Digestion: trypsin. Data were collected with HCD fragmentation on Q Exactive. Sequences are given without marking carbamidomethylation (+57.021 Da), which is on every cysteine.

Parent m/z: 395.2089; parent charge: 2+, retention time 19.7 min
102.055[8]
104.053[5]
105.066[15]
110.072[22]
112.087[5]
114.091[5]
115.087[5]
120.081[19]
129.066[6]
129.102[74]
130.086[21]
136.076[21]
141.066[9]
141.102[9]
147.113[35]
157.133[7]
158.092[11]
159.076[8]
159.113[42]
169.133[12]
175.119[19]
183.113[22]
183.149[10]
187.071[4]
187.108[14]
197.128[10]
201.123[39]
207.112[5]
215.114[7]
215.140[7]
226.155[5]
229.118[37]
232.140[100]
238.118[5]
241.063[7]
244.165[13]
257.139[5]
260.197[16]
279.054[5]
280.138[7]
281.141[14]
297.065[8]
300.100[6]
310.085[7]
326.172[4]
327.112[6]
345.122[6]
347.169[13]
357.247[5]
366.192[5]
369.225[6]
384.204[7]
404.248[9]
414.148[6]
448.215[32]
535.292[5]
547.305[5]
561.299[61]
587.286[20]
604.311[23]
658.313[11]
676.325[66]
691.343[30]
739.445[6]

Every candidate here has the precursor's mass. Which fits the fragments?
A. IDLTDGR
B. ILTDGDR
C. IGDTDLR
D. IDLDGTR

Option A, IDLTDGR.

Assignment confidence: confident
Matched peaks:
y2: 232.140
y6: 676.325
y5: 561.299
a2: 201.123
b2: 229.118
y4: 448.215
y1: 175.119
y3: 347.169
y1-NH3: 158.092
y6-H2O: 658.313
y2-NH3: 215.114
immonium R-NH3: 112.087